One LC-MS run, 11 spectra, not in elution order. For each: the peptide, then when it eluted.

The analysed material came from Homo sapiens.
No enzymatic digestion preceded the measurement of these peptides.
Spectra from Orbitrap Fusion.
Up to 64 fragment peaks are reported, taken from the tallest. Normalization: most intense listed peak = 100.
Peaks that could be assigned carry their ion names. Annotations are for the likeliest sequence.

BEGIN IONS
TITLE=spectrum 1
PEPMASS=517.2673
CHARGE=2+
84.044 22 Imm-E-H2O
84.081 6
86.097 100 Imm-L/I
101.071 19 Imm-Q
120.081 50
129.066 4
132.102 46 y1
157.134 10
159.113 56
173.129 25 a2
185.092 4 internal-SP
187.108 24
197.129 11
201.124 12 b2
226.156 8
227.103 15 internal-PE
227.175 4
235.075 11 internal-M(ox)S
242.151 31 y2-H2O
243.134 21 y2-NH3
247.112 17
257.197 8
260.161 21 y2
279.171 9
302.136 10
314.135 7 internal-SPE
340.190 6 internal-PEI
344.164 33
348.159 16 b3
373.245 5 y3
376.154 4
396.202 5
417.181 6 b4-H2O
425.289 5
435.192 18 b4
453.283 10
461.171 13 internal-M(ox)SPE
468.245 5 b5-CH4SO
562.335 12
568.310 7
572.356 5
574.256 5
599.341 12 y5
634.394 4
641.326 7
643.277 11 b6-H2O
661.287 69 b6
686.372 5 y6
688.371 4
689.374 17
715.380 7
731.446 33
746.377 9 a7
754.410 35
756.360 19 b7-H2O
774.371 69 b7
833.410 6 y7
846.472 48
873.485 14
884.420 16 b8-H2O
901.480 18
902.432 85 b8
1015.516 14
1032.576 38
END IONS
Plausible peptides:
- SIM(ox)SPEIQL	0.99
tR = 75.6 min

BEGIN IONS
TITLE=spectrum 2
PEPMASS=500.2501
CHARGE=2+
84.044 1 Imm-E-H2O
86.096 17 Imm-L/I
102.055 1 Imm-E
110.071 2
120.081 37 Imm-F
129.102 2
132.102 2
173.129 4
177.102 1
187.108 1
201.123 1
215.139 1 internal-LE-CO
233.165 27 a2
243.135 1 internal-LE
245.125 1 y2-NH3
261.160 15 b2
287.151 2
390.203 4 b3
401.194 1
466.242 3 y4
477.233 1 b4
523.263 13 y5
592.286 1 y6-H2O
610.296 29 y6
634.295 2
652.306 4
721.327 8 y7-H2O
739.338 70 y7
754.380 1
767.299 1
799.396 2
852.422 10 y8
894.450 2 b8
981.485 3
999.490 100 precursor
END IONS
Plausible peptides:
- FLESGGFRS	0.99
tR = 48.0 min

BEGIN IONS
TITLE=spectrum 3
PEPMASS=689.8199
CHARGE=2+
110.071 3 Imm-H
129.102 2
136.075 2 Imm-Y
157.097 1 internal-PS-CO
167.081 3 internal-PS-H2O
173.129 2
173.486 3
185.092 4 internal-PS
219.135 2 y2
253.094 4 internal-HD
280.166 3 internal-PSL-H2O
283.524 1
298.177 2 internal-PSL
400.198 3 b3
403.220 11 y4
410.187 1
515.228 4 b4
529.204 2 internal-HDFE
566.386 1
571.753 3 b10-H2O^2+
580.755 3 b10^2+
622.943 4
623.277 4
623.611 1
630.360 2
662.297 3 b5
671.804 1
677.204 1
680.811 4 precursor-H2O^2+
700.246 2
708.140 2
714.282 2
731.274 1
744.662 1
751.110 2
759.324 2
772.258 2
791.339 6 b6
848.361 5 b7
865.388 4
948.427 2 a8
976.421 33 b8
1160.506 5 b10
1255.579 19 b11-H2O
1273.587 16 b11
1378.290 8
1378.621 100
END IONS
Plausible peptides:
- YVHDFEGQPSLS	0.99
tR = 51.7 min

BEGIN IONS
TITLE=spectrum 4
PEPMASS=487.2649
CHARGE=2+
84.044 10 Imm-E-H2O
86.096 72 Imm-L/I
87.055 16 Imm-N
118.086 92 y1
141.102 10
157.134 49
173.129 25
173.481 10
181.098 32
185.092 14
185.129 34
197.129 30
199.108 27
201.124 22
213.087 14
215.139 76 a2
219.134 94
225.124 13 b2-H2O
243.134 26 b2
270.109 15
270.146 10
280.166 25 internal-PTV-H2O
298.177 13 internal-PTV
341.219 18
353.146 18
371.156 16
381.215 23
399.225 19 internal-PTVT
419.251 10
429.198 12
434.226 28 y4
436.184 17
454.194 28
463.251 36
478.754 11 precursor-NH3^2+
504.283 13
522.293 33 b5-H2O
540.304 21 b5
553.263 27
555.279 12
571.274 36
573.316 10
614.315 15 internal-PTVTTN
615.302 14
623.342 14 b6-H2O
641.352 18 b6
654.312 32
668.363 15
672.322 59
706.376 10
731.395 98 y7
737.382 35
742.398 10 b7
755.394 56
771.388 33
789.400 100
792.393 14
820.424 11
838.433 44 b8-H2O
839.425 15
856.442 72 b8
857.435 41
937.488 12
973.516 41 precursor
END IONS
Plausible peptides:
- ELPTVTTNV	0.90
tR = 63.7 min

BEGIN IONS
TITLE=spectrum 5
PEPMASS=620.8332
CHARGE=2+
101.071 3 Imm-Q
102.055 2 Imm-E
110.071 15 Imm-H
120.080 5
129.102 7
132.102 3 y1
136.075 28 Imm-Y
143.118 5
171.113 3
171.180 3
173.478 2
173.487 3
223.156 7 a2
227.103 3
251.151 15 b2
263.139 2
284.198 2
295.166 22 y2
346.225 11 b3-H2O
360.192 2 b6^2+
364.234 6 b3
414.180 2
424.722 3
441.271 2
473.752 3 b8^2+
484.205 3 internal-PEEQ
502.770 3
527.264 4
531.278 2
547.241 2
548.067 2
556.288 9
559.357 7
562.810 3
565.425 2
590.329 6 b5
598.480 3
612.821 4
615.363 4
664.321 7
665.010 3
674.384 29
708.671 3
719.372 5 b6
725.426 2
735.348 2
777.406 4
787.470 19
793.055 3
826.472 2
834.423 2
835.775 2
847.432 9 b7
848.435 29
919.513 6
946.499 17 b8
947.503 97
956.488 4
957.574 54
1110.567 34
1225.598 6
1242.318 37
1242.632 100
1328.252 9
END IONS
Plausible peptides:
- HLLPEEQVYL	0.99
tR = 76.3 min

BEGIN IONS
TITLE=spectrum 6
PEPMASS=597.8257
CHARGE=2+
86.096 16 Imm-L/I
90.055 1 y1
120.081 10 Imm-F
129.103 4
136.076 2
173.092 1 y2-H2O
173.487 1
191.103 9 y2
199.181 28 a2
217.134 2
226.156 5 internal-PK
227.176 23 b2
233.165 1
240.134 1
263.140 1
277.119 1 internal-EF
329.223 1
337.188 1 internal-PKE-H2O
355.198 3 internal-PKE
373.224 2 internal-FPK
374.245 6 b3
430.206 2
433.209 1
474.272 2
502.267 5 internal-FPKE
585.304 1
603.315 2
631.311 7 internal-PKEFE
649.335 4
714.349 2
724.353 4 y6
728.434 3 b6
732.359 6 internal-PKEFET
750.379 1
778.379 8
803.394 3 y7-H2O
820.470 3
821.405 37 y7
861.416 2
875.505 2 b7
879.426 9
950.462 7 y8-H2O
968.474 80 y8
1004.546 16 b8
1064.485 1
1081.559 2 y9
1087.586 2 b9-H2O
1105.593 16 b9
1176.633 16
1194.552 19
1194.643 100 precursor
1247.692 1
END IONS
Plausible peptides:
- LIFPKEFETA	0.99
tR = 74.9 min

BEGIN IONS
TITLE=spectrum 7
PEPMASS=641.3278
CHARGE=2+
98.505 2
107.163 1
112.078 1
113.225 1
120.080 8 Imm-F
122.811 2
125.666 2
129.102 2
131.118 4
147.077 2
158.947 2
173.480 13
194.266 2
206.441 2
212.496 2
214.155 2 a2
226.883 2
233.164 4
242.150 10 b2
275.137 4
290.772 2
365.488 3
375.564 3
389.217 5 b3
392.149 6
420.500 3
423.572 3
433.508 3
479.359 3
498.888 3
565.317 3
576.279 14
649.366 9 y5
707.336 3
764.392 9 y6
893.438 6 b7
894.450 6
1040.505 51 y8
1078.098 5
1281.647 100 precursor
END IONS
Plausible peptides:
- LQFEDFIDRV	0.99
tR = 92.4 min

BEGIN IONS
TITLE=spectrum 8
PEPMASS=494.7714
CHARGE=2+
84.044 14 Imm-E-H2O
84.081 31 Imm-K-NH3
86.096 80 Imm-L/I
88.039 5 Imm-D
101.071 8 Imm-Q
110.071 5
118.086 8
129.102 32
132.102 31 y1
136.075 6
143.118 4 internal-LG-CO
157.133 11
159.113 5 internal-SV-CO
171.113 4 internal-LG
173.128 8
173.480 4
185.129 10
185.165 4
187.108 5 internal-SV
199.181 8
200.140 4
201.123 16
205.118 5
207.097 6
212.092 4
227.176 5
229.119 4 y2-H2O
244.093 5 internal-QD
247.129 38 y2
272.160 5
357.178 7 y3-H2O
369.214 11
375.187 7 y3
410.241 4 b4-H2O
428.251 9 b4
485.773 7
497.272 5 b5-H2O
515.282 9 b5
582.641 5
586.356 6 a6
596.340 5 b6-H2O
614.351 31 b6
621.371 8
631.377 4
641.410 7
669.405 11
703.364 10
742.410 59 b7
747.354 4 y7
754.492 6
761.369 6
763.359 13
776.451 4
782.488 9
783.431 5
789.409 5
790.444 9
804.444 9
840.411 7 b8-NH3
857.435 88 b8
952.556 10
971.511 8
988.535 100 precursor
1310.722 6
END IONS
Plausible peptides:
- KLGESVQDL	0.99
tR = 46.5 min

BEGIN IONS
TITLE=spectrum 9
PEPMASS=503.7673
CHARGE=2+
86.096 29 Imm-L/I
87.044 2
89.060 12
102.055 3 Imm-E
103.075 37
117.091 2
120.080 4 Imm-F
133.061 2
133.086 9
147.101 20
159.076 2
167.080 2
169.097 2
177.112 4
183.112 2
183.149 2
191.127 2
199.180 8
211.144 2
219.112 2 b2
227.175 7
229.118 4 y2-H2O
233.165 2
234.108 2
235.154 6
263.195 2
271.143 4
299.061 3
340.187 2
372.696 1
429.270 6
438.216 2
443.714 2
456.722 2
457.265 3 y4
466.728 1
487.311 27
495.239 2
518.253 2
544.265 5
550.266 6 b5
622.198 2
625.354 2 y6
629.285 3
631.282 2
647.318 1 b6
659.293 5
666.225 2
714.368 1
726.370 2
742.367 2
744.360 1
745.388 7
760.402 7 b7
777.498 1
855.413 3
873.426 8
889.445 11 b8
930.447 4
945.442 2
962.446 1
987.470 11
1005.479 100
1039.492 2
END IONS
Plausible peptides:
- FAYPAPLEV	0.99
tR = 90.0 min

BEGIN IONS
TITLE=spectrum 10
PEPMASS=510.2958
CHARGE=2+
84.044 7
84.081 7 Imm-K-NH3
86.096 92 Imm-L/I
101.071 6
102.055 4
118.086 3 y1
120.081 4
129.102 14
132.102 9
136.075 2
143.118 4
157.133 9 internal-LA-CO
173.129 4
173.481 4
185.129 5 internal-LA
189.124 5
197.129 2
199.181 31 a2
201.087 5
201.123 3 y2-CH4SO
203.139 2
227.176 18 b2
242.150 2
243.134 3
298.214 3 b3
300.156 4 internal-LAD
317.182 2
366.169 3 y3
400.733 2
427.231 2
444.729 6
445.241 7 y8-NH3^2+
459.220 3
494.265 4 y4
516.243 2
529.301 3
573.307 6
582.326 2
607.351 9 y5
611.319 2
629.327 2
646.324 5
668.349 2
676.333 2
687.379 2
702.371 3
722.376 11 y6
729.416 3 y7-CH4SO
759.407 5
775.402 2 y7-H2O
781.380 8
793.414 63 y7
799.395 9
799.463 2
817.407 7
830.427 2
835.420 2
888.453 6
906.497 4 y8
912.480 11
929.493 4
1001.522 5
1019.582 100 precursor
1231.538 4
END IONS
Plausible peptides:
- LLADLKTM(ox)V	0.99
tR = 59.2 min

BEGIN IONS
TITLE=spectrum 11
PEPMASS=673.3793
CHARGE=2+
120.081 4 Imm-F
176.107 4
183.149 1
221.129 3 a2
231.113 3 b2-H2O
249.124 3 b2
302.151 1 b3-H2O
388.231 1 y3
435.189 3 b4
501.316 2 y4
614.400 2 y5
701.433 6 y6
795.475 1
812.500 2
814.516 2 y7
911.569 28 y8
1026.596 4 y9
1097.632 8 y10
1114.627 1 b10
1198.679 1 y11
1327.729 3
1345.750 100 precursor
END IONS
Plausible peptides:
- FTADPLSLLRNV	0.99
tR = 101.4 min